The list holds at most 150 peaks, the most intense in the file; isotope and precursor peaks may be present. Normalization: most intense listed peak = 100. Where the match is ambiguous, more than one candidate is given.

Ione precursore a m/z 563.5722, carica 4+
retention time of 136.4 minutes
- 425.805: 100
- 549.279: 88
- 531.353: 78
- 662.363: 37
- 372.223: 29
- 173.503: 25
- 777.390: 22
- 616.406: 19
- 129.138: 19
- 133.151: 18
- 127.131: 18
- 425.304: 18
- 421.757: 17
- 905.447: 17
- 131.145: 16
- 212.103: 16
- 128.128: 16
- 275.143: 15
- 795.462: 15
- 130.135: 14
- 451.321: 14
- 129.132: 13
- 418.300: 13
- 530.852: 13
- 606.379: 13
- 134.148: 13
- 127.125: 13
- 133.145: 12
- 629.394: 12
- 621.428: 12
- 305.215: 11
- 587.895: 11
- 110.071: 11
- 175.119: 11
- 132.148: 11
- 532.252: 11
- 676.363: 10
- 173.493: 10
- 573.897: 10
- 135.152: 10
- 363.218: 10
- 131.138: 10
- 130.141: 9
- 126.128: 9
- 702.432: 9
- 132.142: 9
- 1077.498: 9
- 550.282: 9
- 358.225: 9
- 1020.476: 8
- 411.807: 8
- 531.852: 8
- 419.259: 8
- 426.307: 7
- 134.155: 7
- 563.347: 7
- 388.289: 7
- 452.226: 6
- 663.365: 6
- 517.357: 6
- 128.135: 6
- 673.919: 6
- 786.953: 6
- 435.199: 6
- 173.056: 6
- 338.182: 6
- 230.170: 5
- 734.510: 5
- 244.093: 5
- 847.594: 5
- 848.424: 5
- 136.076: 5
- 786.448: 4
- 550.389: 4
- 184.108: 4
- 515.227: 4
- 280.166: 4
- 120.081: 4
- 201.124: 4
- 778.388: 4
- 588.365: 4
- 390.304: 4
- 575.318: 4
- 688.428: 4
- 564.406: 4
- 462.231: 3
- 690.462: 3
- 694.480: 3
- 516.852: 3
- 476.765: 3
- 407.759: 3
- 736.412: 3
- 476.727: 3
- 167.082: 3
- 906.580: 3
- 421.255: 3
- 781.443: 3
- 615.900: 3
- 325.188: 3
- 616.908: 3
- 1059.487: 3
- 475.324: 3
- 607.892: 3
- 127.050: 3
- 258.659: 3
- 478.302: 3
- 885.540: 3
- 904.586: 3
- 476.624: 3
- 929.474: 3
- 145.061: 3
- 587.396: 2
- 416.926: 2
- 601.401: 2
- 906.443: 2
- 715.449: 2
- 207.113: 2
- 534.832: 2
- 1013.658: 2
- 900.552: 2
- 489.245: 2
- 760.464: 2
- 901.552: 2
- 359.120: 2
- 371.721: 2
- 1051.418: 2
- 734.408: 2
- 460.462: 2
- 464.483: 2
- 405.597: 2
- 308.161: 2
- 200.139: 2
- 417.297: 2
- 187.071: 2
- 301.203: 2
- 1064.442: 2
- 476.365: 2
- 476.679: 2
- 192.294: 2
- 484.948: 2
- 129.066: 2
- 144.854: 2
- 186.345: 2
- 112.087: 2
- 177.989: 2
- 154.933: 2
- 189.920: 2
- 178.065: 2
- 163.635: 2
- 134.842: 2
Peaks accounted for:
- 175.119: y1 +R
- 338.182: y2 +Y
- 452.226: y3 +N
- 549.279: y4 +P
- 275.143: y4^2+
- 662.363: y5 +L
- 777.390: y6 +D
- 848.424: y7 +A
- 905.447: y8 +G
- 1020.476: y9 +N[Deamidated]
- 1077.498: y10 +G
- 418.300: b1 +[TMTpro]-L
- 425.805: b2^2+ +K[TMTpro]
- 531.353: b4^2+ +PN
- 587.895: b5^2+ +L
- 616.406: b6^2+ +G
- 673.919: b7^2+ +N[Deamidated]
- 702.432: b8^2+ +G
- 795.462: b10^2+ +AD
- 435.199: y3-NH3
- 532.252: y4-NH3
- 1059.487: y10-H2O
- 607.892: b6-NH3^2+
- 786.953: b10-NH3^2+
- 390.304: a1
- 129.066: internal GA
- 145.061: internal GN[Deamidated]-CO
- 173.056: internal GN[Deamidated]
- 184.108: internal PN-CO
- 187.071: internal AD
- 212.103: internal PN
- 244.093: internal N[Deamidated]GA
- 325.188: internal PNL
- 359.120: internal N[Deamidated]GAD
- 112.087: Imm-R-NH3
- 136.076: Imm-Y
- 305.215: tag ion
- 126.128: reporter ion
- 127.125: reporter ion
- 127.131: reporter ion
- 128.128: reporter ion
- 128.135: reporter ion
- 129.132: reporter ion
- 129.138: reporter ion
- 130.135: reporter ion
- 130.141: reporter ion
- 131.138: reporter ion
- 131.145: reporter ion
- 132.142: reporter ion
- 132.148: reporter ion
- 133.145: reporter ion
- 133.151: reporter ion
- 134.148: reporter ion
- 134.155: reporter ion
- 135.152: reporter ion
- 426.307: b2^2+ M+1
- 531.852: b4^2+ M+1
- 550.282: y4 M+1
- 616.908: b6^2+ M+1
- 663.365: y5 M+1
- 778.388: y6 M+1
- 906.443: y8 M+1
Peptide: [TMTpro]-LK[TMTpro]PNLGN[Deamidated]GADLPNYR (very high, 99%)
PTMs: a TMTpro tag on the N-terminus, a TMTpro tag on K2 and deamidation on N7
Error: -0.9 ppm
Explained intensity: 66%
Backbone bonds with an ion: 13 of 14
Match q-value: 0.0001
Source protein: Nuclear migration protein nudC (Nudc, O35685)
Protein positions: 160-174
Taxon: Mus musculus
Measured neutral mass: 2250.260 Da
Stretches of unproven order: P3-N4

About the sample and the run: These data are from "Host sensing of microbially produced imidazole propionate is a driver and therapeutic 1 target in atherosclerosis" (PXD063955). Sample from Mus musculus. The proteins were cleaved with trypsin. Instrument used: Orbitrap Fusion. Fragmentation used: HCD.